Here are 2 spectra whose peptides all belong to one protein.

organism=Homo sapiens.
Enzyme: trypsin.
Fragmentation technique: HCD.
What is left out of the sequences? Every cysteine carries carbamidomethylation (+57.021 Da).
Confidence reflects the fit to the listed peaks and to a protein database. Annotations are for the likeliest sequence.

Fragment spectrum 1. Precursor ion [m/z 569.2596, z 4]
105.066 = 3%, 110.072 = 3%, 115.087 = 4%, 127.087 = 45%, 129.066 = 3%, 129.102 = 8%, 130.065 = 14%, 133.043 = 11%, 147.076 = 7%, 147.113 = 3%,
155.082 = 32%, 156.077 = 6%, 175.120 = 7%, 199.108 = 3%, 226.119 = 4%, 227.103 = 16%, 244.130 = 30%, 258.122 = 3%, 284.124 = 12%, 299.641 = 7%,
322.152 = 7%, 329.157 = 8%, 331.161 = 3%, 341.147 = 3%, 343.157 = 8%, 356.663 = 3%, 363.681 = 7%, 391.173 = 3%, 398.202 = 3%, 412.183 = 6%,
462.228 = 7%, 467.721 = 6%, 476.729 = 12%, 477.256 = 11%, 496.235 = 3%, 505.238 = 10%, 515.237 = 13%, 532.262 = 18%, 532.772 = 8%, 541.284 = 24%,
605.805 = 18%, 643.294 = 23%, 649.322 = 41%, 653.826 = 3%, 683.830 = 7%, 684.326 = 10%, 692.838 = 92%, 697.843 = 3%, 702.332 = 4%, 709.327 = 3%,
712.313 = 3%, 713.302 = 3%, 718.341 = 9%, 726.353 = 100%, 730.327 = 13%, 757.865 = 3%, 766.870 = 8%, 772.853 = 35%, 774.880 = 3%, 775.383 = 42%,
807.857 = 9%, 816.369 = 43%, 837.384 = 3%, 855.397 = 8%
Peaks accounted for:
mz,ion
110.072,immonium H
133.043,immonium C(cam)
156.077,b3-H2O++
175.120,y1
258.122,b4++
322.152,b5++
329.157,b3
356.663,b6-H2O++
462.228,y12+++
477.256,y8++
515.237,b4
532.772,y9-NH3++
541.284,y9++
605.805,y10++
643.294,b5
649.322,y11++
683.830,y12-H2O++
684.326,y12-NH3++
692.838,y12++
702.332,a6
712.313,b6-H2O
713.302,b6-NH3
730.327,b6
772.853,y13++
807.857,y14-NH3++
816.369,y14++
Interpretation: GRDWQSCSSEQGHRQAQTR (99%)

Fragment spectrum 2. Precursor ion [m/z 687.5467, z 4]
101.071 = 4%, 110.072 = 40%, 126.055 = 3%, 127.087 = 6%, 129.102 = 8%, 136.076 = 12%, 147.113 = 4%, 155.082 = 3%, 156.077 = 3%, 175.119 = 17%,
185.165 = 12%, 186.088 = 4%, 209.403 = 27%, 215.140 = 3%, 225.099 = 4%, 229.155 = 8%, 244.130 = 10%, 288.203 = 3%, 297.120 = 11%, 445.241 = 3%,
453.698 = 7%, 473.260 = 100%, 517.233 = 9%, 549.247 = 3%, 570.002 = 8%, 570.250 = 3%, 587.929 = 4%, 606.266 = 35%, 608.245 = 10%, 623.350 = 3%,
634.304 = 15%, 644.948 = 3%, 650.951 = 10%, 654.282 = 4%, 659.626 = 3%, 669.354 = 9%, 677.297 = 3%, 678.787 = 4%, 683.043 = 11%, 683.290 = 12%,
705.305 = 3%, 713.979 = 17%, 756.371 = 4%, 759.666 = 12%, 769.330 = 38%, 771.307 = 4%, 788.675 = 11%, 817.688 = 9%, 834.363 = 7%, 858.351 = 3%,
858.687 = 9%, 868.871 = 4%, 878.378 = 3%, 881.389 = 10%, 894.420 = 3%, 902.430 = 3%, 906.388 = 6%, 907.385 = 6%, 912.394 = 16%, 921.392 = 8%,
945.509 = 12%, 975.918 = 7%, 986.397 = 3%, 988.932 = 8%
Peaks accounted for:
mz,ion
101.071,immonium Q
110.072,immonium H
136.076,immonium Y
175.119,y1
186.088,int GQ
225.099,int SH
297.120,b3
453.698,y7++
517.233,y13+++
549.247,y4
587.929,y15+++
606.266,y5
608.245,b6
659.626,y17+++
683.043,parent-H2O++++
683.290,parent-NH3++++
713.979,y18+++
759.666,y19+++
769.330,y6
771.307,b7
788.675,y20+++
817.688,y21+++
834.363,b15++
868.871,b16-H2O++
881.389,y15++
906.388,y7
907.385,y7 13C
912.394,b17-H2O++
921.392,b17++
986.397,b9
988.932,y17++
Interpretation: [Gln->pyro-Glu]-QGQSSHYSQPDRQGQSSHYGQMDR (99%)

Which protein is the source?
Repetin (RPTN, Q6XPR3).

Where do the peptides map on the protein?
QGQSSHYSQPDRQGQSSHYGQMDR (325-348), GRDWQSCSSEQGHRQAQTR (676-694).

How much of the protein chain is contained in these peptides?
The peptides cover 43 of the 784 residues, i.e. 5%.